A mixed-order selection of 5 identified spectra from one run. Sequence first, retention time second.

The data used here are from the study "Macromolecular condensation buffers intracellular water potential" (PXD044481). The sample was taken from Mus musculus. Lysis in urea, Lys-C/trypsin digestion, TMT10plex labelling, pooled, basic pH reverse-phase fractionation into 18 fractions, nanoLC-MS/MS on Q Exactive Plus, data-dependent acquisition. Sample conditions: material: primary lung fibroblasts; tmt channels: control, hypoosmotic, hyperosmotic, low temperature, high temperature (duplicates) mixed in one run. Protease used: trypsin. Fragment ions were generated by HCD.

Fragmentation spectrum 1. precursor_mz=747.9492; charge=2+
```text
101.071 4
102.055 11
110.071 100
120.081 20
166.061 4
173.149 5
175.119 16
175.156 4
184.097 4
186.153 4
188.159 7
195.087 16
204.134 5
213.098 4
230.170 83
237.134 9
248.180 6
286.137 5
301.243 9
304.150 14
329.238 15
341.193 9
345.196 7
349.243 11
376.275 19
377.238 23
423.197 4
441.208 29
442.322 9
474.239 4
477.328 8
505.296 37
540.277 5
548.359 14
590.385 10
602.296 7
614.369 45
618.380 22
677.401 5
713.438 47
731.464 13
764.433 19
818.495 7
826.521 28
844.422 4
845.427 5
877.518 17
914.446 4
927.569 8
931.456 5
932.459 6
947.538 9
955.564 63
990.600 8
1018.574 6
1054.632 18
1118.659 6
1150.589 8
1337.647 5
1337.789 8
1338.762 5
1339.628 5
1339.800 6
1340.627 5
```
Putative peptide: (tmt)-FQIISEATK(tmt) (secure, 99%)
Fragment assignments: 101.071 [immonium Q], 102.055 [immonium E], 120.081 [immonium F], 230.170 [tag ion], 349.243 [a1], 376.275 [y1], 377.238 [b1], 505.296 [b2], 548.359 [y3], 590.385 [a3], 618.380 [b3], 677.401 [y4], 731.464 [b4], 764.433 [y5], 818.495 [b5], 877.518 [y6], 947.538 [b6], 990.600 [y7], 1018.574 [b7], 1118.659 [y8]
RT (min): 116.3

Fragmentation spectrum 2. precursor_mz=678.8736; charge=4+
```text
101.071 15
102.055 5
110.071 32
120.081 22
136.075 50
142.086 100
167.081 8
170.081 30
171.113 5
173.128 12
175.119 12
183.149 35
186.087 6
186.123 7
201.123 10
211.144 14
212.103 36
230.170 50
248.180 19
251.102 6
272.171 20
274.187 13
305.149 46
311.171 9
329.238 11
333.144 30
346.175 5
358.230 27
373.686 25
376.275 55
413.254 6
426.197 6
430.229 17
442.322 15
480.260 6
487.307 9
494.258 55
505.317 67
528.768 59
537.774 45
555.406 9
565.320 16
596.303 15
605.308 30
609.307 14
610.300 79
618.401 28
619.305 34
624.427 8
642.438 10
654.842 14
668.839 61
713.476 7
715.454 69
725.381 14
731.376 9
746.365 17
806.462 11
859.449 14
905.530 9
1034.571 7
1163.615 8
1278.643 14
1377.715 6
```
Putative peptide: (tmt)-YTDHLQSYVIYSLGQPLEK(tmt) (secure, 99%)
Fragment assignments: 101.071 [immonium Q], 102.055 [immonium E], 110.071 [immonium H], 136.075 [immonium Y], 171.113 [int LG], 173.128 [int SL-CO], 183.149 [int PL-CO], 186.087 [int GQ], 201.123 [int SL], 211.144 [int PL], 230.170 [tag ion], 251.102 [int SY], 358.230 [y4++], 373.686 [b4++], 376.275 [y1], 413.254 [y5-H2O++], 430.229 [b5++], 487.307 [y2-H2O], 494.258 [b6++], 505.317 [y2], 528.768 [b7-H2O++], 537.774 [b7++], 609.307 [b3], 610.300 [b8-H2O++], 618.401 [y3], 619.305 [b8++], 668.839 [b9++], 715.454 [y4], 725.381 [b10++], 746.365 [b4], 859.449 [b5]
RT (min): 140.6

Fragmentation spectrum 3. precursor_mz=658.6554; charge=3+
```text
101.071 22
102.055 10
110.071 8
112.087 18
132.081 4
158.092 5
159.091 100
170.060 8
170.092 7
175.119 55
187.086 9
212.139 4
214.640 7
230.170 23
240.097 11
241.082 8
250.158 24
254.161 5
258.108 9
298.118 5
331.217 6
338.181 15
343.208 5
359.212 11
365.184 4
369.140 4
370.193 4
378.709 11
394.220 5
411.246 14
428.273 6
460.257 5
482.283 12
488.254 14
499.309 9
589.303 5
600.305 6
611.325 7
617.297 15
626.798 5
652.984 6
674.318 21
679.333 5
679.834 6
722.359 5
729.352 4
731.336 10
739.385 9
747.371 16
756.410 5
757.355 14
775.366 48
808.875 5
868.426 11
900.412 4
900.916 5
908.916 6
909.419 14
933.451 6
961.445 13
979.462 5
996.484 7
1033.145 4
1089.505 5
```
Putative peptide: (tmt)-EEEGTWQEQEAPRR (secure, 99%)
Fragment assignments: 101.071 [immonium Q], 102.055 [immonium E], 112.087 [immonium R-NH3], 158.092 [y1-NH3], 159.091 [immonium W], 175.119 [y1], 214.640 [y3++], 230.170 [tag ion], 240.097 [int QE-H2O], 250.158 [y4++], 254.161 [int PR], 258.108 [int QE], 331.217 [y2], 359.212 [b1], 370.193 [y6-NH3++], 378.709 [y6++], 411.246 [y3-NH3], 428.273 [y3], 460.257 [a2], 482.283 [y4-NH3], 488.254 [b2], 499.309 [y4], 589.303 [a3], 611.325 [y5-NH3], 617.297 [b3], 652.984 [prec-NH3+++], 674.318 [b4], 679.333 [y11++], 679.834 [y11++ isotope], 739.385 [y6-NH3], 747.371 [a5], 756.410 [y6], 757.355 [b5-H2O], 775.366 [b5], 868.426 [y7-NH3], 933.451 [a6], 961.445 [b6], 996.484 [y8-NH3], 1089.505 [b7]
RT (min): 49.6

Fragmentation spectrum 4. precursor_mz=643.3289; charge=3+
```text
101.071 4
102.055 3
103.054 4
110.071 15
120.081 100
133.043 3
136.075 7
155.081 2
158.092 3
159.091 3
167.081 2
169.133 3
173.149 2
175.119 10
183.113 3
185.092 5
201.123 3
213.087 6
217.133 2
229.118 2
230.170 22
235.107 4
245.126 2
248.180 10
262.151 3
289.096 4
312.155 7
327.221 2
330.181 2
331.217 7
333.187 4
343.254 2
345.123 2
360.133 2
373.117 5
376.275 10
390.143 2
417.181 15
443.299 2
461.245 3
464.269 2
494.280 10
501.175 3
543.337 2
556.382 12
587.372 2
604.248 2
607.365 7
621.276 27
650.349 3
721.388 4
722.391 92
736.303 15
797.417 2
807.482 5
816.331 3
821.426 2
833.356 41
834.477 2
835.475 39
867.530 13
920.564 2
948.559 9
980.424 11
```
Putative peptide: (tmt)-TYLDLIFPDC(cam)QASR (secure, 99%)
Fragment assignments: 101.071 [immonium Q], 120.081 [immonium F], 133.043 [immonium C(cam)], 136.075 [immonium Y], 158.092 [y1-NH3], 175.119 [y1], 185.092 [int PD-CO], 201.123 [int LD-CO], 213.087 [int PD], 229.118 [int LD], 230.170 [tag ion], 245.126 [y2-NH3], 262.151 [y2], 289.096 [int C(cam)Q], 331.217 [b1], 333.187 [y3], 360.133 [int C(cam)QA], 373.117 [int PDC(cam)], 417.181 [y7++], 461.245 [y4], 494.280 [b2], 501.175 [int PDC(cam)Q], 604.248 [y5-NH3], 607.365 [b3], 621.276 [y5], 722.391 [b4], 736.303 [y6], 807.482 [a5], 816.331 [y7-NH3], 833.356 [y7], 835.475 [b5], 920.564 [a6], 948.559 [b6], 980.424 [y8]
RT (min): 142.8

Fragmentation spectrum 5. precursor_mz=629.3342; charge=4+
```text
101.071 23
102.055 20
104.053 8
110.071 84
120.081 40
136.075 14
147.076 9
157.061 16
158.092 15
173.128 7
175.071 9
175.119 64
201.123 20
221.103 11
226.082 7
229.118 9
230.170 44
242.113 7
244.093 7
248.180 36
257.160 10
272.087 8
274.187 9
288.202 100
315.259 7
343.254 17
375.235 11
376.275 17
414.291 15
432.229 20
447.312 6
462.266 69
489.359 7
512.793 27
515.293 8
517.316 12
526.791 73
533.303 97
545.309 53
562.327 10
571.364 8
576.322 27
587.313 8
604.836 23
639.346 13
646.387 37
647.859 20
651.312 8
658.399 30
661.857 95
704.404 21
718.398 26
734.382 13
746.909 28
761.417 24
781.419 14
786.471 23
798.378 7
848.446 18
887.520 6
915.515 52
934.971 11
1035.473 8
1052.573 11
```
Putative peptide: (tmt)-LAMLQEHVGNLGSSSDLASTVR (secure, 99%)
Fragment assignments: 101.071 [immonium Q], 102.055 [immonium E], 104.053 [immonium M], 110.071 [immonium H], 147.076 [int SS-CO], 157.061 [int SS-H2O], 158.092 [y1-NH3], 173.128 [int TV-CO], 175.071 [int SS], 175.119 [y1], 201.123 [int TV], 229.118 [int DL], 230.170 [tag ion], 257.160 [y2-NH3], 274.187 [y2], 315.259 [a1], 343.254 [b1], 375.235 [y3], 414.291 [b2], 462.266 [y4], 515.293 [y5-H2O], 526.791 [b7++], 533.303 [y5], 576.322 [b8++], 604.836 [b9++], 646.387 [y6], 661.857 [b10++], 718.398 [b11++], 746.909 [b12++], 761.417 [y7], 781.419 [b13-H2O++], 786.471 [b5], 848.446 [y8], 887.520 [a6], 915.515 [b6], 934.971 [b16++], 1052.573 [b7]
RT (min): 124.3